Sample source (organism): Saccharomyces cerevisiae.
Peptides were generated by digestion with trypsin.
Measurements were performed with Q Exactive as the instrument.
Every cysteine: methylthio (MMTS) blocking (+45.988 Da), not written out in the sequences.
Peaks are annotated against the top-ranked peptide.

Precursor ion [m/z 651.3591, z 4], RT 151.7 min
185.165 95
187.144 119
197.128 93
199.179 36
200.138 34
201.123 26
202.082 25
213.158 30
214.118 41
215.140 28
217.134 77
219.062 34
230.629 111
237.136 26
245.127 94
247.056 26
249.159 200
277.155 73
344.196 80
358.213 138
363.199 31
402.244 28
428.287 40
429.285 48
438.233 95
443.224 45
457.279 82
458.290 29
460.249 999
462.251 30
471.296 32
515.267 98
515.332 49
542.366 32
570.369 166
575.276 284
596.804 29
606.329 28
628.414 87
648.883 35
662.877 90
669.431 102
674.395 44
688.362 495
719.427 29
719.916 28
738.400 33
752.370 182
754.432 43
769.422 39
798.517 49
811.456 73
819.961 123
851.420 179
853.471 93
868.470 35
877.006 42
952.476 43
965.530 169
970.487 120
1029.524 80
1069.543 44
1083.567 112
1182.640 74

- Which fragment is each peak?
  185.165: internal IV-CO, 197.128: b2, 201.123: internal IS, 202.082: internal SN, 213.158: internal IV, 230.629: y4++, 245.127: y2-NH3, 249.159: internal LY-CO, 277.155: internal LY, 344.196: b3, 358.213: internal PFL, 363.199: y3, 429.285: a4, 443.224: y4-NH3, 457.279: b4, 460.249: y4, 471.296: internal PFLI, 542.366: a5, 570.369: b5, 575.276: y5, 606.329: b12++, 662.877: b13++, 669.431: b6, 688.362: y6, 719.427: b14++, 811.456: b16-NH3++, 819.961: b16++, 851.420: y7

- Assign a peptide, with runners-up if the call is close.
    VPFLIVPGHHGGIISNLYLDPTSR (almost certain)

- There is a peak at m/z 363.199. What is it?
  m/z 363.199 is assigned as y3, that is, the last 3 residues (TSR), charge 1+.

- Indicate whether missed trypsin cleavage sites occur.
  No site was missed.

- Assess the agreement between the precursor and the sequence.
  The m/z calculates to 651.3590, so the error is +0.2 ppm.